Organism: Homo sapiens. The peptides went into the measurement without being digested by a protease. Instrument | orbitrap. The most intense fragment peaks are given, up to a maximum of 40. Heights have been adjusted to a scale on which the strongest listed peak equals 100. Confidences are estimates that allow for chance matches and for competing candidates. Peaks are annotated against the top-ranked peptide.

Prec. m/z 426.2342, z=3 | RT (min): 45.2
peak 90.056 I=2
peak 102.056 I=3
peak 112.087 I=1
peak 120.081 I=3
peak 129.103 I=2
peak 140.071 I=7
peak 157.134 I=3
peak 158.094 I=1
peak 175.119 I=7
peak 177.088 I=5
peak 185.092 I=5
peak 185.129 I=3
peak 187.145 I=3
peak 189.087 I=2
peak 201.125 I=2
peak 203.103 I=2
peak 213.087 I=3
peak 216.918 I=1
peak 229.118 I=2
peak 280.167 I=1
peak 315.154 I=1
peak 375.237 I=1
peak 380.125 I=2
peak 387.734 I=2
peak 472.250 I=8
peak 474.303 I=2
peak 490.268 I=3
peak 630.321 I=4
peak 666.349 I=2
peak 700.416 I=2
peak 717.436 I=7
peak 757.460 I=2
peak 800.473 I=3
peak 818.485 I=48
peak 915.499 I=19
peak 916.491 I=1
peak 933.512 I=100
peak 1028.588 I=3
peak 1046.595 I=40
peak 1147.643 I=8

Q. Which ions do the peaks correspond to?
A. y_1 at 175.119, y_3 at 375.237, y_4 at 474.303, y_6 at 717.436, y_7 at 818.485, y_8 at 933.512, y_9 at 1046.595, y_10 at 1147.643, y_1-NH3 at 158.094, y_6-NH3 at 700.416, y_7-H2O at 800.473, y_8-H2O at 915.499, y_8-NH3 at 916.491, y_9-H2O at 1028.588, b_2-H2O at 213.087, a_1 at 102.056, a_2 at 203.103, internal TS at 189.087, internal SL at 201.125, internal ID at 229.118, imm. R-NH3 at 112.087

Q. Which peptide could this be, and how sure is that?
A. {"ETIDTSRVSLR": 0.99}

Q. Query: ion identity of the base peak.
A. m/z 933.512 is assigned as y_8, that is, the last 8 residues (DTSRVSLR), charge 1+.

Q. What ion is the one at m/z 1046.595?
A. The peak at m/z 1046.595 comes from y_9, that is, the last 9 residues (IDTSRVSLR), charge 1+.